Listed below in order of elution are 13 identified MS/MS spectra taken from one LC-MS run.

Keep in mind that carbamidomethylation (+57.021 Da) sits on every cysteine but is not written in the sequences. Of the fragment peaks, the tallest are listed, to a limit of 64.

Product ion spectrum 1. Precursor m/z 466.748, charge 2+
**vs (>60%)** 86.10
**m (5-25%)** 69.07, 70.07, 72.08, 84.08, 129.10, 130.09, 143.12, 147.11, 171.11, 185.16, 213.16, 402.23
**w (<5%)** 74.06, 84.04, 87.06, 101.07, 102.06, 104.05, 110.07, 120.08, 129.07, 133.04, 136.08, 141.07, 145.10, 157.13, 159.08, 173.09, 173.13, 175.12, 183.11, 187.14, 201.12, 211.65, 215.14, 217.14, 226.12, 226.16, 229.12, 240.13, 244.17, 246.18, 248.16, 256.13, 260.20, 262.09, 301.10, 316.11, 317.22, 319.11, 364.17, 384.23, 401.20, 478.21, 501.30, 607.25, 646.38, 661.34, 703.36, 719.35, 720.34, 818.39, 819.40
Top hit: IVLENCGK - 95%
Explained intensity: 62%
Bonds covered: 6 of 7
Peaks accounted for: imm V at 72.08, imm E-H2O at 84.04, imm K-NH3 at 84.08, imm L/I at 86.10, imm N at 87.06, imm E at 102.06, y1-H2O at 129.10, y1-NH3 at 130.09, imm C(cam) at 133.04, y1 at 147.11, a2 at 185.16, b2 at 213.16, y3 at 364.17, y7-H2O^2+ at 401.20, y4 at 478.21, y5 at 607.25, y6 at 720.34, y7 at 819.40

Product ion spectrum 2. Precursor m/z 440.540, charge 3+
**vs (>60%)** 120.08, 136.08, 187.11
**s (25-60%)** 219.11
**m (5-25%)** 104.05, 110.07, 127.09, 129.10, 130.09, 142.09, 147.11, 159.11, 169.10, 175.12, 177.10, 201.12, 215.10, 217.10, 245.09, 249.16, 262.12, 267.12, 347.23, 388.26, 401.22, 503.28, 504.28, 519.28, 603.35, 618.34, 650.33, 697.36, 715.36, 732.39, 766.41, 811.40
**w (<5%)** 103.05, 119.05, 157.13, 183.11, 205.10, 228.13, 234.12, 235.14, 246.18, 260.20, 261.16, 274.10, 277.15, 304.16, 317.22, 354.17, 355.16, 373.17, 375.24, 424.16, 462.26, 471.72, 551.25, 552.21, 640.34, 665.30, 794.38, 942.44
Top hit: DVYMNGHDAGLK - 99%
Explained intensity: 42%
Bonds covered: 10 of 11
Peaks accounted for: imm M at 104.05, imm H at 110.07, y1-H2O at 129.10, y1-NH3 at 130.09, imm Y at 136.08, y1 at 147.11, y3^2+ at 159.11, a2 at 187.11, b2 at 215.10, y2 at 260.20, y3 at 317.22, y4 at 388.26, int NGHD at 424.16, y9^2+ at 471.72, y5 at 503.28, y6 at 640.34, y7 at 697.36, y8-NH3 at 794.38, y8 at 811.40, y9 at 942.44

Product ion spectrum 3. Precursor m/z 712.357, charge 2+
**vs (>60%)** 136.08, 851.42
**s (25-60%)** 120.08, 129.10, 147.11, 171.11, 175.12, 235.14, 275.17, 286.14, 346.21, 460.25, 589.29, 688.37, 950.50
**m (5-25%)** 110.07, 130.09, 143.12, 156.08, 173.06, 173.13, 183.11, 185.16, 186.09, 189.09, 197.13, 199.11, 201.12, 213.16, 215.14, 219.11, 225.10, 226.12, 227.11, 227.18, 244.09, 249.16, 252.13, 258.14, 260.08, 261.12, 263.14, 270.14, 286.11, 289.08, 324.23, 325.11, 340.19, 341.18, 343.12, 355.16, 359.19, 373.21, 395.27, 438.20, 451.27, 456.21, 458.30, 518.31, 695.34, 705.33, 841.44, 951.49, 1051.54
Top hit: LGDSTVYVENAGAK - 99%
Explained intensity: 63%
Bonds covered: 11 of 13
Peaks accounted for: y1-H2O at 129.10, y1-NH3 at 130.09, imm Y at 136.08, a2 at 143.12, y1 at 147.11, b2 at 171.11, int GD at 173.06, int NA at 186.09, int ST at 189.09, y2-NH3 at 201.12, int VY-CO at 235.14, int EN at 244.09, a3 at 258.14, int VY at 263.14, y3 at 275.17, b3 at 286.14, y4 at 346.21, b4-H2O at 355.16, b5-H2O at 456.21, y5 at 460.25, y6 at 589.29, y7 at 688.37, y8 at 851.42, y9 at 950.50, y10 at 1051.54

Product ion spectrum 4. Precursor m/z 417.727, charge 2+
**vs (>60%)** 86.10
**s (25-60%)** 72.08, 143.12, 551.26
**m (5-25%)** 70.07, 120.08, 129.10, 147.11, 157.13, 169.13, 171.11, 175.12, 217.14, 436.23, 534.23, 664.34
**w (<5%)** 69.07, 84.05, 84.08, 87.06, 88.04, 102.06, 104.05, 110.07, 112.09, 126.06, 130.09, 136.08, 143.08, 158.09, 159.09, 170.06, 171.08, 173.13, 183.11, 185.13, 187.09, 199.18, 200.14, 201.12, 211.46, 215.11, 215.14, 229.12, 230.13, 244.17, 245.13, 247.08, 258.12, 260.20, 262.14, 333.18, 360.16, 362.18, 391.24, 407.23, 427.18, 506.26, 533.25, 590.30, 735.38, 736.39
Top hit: VALDFGGR - 85%; alternatively something unlisted - 15%
Explained intensity: 72%
Bonds covered: 5 of 7
Peaks accounted for: imm V at 72.08, imm L/I at 86.10, imm D at 88.04, imm R-NH3 at 112.09, imm F at 120.08, a2 at 143.12, int AL-CO at 157.13, y1-NH3 at 158.09, b2 at 171.11, y1 at 175.12, int AL at 185.13, int LD-CO at 201.12, y2-NH3 at 215.11, int LD at 229.12, y4 at 436.23, y5-H2O at 533.25, y5-NH3 at 534.23, y5 at 551.26, y6 at 664.34, y7 at 735.38

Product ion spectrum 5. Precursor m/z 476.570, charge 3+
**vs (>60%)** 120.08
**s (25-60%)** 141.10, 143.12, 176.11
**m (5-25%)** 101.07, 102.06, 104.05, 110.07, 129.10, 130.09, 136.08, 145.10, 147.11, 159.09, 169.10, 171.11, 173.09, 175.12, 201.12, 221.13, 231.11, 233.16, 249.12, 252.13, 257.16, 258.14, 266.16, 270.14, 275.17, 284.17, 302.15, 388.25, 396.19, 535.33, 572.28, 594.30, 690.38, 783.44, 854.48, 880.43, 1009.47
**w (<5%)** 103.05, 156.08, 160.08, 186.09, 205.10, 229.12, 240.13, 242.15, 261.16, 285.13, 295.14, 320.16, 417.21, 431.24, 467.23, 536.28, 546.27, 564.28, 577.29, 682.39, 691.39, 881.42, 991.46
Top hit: FTAVEGTQYFHK - 99%
Explained intensity: 46%
Bonds covered: 8 of 11
Peaks accounted for: imm Q at 101.07, imm E at 102.06, imm H at 110.07, imm F at 120.08, y1-H2O at 129.10, y1-NH3 at 130.09, imm Y at 136.08, y1 at 147.11, a2 at 221.13, b2-H2O at 231.11, b2 at 249.12, y2-H2O at 266.16, y2 at 284.17, b3-H2O at 302.15, b3 at 320.16, y3 at 431.24, y4 at 594.30, y7 at 880.43, y8-H2O at 991.46, y8 at 1009.47

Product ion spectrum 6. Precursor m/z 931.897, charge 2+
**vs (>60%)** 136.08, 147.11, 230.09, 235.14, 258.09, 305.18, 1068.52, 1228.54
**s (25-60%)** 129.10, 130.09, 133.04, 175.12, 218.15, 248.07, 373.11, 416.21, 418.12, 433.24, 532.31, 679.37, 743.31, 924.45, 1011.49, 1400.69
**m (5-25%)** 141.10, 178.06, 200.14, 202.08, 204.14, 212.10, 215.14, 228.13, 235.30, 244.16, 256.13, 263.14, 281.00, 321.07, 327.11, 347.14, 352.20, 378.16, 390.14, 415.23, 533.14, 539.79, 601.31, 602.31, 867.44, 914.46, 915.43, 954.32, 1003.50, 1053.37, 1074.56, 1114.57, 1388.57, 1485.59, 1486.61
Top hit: VYDPCCGSGGMFVQSAK - 99%
Explained intensity: 76%
Bonds covered: 15 of 16
Peaks accounted for: y1-H2O at 129.10, y1-NH3 at 130.09, imm C(cam) at 133.04, imm Y at 136.08, y1 at 147.11, y2-H2O at 200.14, int GSG at 202.08, y2 at 218.15, int VQ at 228.13, int PC-CO at 230.09, a2 at 235.14, int PC at 258.09, b2 at 263.14, y3 at 305.18, int CC at 321.07, int DPC at 373.11, b3 at 378.16, y4-H2O at 415.23, y4-NH3 at 416.21, int PCC at 418.12, y4 at 433.24, y5 at 532.31, y6 at 679.37, y14^2+ at 743.31, y8 at 867.44, y9 at 924.45, y10 at 1011.49, b10 at 1053.37, y11 at 1068.52, y12 at 1228.54, y13 at 1388.57

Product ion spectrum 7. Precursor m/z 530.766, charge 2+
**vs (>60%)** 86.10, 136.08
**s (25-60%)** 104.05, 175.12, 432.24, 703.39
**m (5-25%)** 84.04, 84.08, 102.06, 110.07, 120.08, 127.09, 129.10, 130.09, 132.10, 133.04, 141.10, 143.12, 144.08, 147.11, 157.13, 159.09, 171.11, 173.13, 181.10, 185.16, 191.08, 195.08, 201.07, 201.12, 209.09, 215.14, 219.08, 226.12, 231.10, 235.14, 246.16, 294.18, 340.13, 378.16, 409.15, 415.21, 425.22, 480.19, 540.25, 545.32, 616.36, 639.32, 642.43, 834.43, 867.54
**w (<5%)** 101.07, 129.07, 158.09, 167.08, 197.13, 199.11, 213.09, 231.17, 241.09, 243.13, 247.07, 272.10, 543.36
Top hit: EPMSAIWAR - 99%
Explained intensity: 49%
Bonds covered: 7 of 8
Peaks accounted for: imm E-H2O at 84.04, imm L/I at 86.10, a1 at 102.06, imm M at 104.05, y1-NH3 at 158.09, imm W at 159.09, y1 at 175.12, int MS-CO at 191.08, a2 at 199.11, int MS-H2O at 201.07, b2-H2O at 209.09, int MS at 219.08, y2 at 246.16, b3-H2O at 340.13, y3-NH3 at 415.21, y3 at 432.24, y4 at 545.32, y5 at 616.36, y6 at 703.39, y7 at 834.43

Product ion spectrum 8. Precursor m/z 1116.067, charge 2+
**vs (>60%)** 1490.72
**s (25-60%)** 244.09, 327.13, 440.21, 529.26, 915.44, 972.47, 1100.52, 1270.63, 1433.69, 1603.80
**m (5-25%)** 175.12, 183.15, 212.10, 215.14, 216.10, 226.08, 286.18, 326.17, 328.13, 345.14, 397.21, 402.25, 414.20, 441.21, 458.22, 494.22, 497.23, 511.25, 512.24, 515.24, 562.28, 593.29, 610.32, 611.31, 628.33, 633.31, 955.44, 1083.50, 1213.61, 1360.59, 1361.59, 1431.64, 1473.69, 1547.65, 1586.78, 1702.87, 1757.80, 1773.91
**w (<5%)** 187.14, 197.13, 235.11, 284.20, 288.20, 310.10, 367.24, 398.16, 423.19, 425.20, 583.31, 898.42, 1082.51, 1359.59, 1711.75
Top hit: NETIAVIGYGIQGPGQACNLR - 99%
Explained intensity: 83%
Bonds covered: 17 of 20
Peaks accounted for: y1 at 175.12, int TI-CO at 187.14, int TI-H2O at 197.13, int GPG at 212.10, int TI at 215.14, a2 at 216.10, b2-H2O at 226.08, b2 at 244.09, int IAV at 284.20, int TIA at 286.18, y2 at 288.20, b3-H2O at 327.13, b3 at 345.14, y3 at 402.25, b4-H2O at 440.21, b4 at 458.22, b5-H2O at 511.25, b5-NH3 at 512.24, b5 at 529.26, y4 at 562.28, b6-H2O at 610.32, b6-NH3 at 611.31, b6 at 628.33, y5 at 633.31, y8-NH3 at 898.42, y8 at 915.44, y9-NH3 at 955.44, y9 at 972.47, y10-NH3 at 1083.50, y10 at 1100.52, y11 at 1213.61, y12 at 1270.63, y13 at 1433.69, y14-NH3 at 1473.69, y14 at 1490.72, y15-NH3 at 1586.78, y15 at 1603.80, y16 at 1702.87, y17 at 1773.91

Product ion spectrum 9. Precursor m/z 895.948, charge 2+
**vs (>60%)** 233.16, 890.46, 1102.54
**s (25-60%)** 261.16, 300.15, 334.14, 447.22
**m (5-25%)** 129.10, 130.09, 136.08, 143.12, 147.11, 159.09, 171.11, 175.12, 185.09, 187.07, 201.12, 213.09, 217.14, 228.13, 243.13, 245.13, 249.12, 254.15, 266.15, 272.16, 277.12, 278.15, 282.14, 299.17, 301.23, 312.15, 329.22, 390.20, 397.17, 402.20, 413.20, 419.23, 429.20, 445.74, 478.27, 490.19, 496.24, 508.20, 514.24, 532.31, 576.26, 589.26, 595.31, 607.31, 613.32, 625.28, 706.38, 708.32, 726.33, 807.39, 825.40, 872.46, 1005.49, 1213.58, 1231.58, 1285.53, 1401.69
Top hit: LFEGIEPDPSVETVMK - 99%
Explained intensity: 73%
Bonds covered: 12 of 15
Peaks accounted for: y1-H2O at 129.10, y1-NH3 at 130.09, int GI-CO at 143.12, y1 at 147.11, int GI at 171.11, int PS at 185.09, int EG at 187.07, int TV at 201.12, int PD at 213.09, a2 at 233.16, int IE at 243.13, int FE-CO at 249.12, b2 at 261.16, int FE at 277.12, y2 at 278.15, int EGI-H2O at 282.14, int EGI at 300.15, int FEG at 334.14, b3 at 390.20, int PDPS at 397.17, a4 at 419.23, int EGIE at 429.20, y8^2+ at 445.74, b4 at 447.22, y4 at 478.27, int PDPSV at 496.24, y5 at 607.31, int PSVETV at 613.32, int PDPSVE at 625.28, y6 at 706.38, y8-H2O at 872.46, y8 at 890.46, y9 at 1005.49, y10 at 1102.54, y11-H2O at 1213.58, y11 at 1231.58, y13 at 1401.69

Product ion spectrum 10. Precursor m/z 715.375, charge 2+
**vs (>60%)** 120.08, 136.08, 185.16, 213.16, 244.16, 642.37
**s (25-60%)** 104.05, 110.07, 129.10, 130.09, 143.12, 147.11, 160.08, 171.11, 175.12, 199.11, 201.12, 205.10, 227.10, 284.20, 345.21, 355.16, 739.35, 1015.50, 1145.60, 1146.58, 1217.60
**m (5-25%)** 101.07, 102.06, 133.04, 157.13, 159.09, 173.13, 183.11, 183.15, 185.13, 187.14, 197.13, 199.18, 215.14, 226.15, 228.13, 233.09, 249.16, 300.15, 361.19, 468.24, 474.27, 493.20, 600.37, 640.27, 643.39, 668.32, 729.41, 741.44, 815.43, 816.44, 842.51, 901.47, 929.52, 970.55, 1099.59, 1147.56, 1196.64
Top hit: IVAMNCVPIAWR - 98%
Explained intensity: 26%
Bonds covered: 7 of 11
Peaks accounted for: imm M at 104.05, imm C(cam) at 133.04, imm W at 159.09, y1 at 175.12, a2 at 185.16, b2 at 213.16, b3 at 284.20, y5 at 642.37, y6 at 741.44, y7 at 901.47, y8 at 1015.50, y10 at 1217.60

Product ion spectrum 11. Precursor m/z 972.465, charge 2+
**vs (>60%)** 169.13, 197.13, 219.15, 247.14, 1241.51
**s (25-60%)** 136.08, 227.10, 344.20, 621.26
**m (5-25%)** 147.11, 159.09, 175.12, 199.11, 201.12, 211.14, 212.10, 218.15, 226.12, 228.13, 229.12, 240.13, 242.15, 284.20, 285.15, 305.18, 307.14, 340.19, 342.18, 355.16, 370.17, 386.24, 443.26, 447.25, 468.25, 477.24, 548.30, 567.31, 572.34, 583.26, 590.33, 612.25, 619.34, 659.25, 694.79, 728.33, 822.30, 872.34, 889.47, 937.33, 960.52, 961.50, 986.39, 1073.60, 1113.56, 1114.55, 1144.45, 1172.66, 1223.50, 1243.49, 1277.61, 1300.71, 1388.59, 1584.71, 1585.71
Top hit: VFIPVFPGTNCEYDSAK - 98%
Explained intensity: 62%
Bonds covered: 10 of 16
Peaks accounted for: imm Y at 136.08, y1 at 147.11, int PV-CO at 169.13, int PV at 197.13, y2-NH3 at 201.12, int IP at 211.14, y2 at 218.15, a2 at 219.15, b2 at 247.14, y3 at 305.18, int PVF at 344.20, int PGTN at 370.17, y11-H2O^2+ at 612.25, y11^2+ at 621.26, int PGTNCE at 659.25, y12^2+ at 694.79, y7 at 872.34, y8 at 986.39, y10 at 1144.45, y11-H2O at 1223.50, y11 at 1241.51, y12 at 1388.59, y14 at 1584.71, y14 iso1 at 1585.71

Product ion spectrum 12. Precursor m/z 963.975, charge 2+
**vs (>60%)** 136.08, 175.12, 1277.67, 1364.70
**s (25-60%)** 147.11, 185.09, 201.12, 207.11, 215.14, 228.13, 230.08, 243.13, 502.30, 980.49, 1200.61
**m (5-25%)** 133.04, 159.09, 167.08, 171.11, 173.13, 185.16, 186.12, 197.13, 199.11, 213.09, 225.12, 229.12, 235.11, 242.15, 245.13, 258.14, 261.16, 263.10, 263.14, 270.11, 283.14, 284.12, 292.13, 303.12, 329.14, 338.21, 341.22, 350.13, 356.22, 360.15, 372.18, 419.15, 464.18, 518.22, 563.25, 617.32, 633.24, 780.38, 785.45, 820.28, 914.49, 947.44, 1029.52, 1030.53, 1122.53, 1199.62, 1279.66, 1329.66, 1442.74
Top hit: SFDNVSPTVTVYDVLDR - 98%
Explained intensity: 55%
Bonds covered: 10 of 16
Peaks accounted for: imm Y at 136.08, int SP-H2O at 167.08, int PT-CO at 171.11, int TV-CO at 173.13, y1 at 175.12, int SP at 185.09, int PT at 199.11, int TV at 201.12, a2 at 207.11, int LD at 229.12, int DN at 230.08, b2 at 235.11, int FD at 263.10, int VY at 263.14, b3 at 350.13, b4 at 464.18, y4 at 502.30, b5 at 563.25, y5 at 617.32, b6-NH3 at 633.24, y6 at 780.38, b9 at 947.44, y8 at 980.49, y11 at 1277.67, y12 at 1364.70

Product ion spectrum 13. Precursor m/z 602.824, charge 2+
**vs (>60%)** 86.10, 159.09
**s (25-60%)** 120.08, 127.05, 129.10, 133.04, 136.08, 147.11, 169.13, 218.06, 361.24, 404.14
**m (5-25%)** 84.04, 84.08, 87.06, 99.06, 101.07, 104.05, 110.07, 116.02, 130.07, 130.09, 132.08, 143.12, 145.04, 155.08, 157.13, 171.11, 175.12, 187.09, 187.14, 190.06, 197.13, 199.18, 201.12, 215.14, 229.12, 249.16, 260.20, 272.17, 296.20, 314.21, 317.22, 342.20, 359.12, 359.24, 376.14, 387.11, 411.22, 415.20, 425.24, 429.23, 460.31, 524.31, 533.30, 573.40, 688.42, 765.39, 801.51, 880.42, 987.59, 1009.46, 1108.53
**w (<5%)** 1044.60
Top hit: CGWLDLVTLK - 99%
Explained intensity: 63%
Bonds covered: 9 of 9
Peaks accounted for: imm K-NH3 at 84.08, imm L/I at 86.10, y1-H2O at 129.10, y1-NH3 at 130.09, a1 at 133.04, y1 at 147.11, imm W at 159.09, int TL-CO at 187.14, a2 at 190.06, int TL-H2O at 197.13, int VT at 201.12, int TL at 215.14, b2 at 218.06, int LD at 229.12, y2 at 260.20, int LVT-H2O at 296.20, int LVT at 314.21, int LDL at 342.20, y3 at 361.24, a3 at 376.14, b3 at 404.14, int WLD at 415.20, int DLVT at 429.23, y4 at 460.31, y5 at 573.40, y6 at 688.42, y7 at 801.51, y8 at 987.59, y9 at 1044.60

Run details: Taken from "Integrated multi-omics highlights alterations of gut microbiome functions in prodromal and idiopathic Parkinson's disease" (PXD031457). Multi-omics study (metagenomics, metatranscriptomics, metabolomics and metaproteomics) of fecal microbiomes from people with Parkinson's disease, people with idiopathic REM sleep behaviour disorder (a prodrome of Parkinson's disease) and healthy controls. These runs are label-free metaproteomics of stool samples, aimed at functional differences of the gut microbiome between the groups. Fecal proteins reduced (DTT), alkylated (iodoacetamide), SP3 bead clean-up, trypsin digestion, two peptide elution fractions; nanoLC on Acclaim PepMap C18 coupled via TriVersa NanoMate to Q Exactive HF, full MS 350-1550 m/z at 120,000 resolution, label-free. Sample conditions: organism: human gut metagenome; material: feces. Enzymatic digestion was performed using trypsin. These spectra were measured on Q Exactive HF.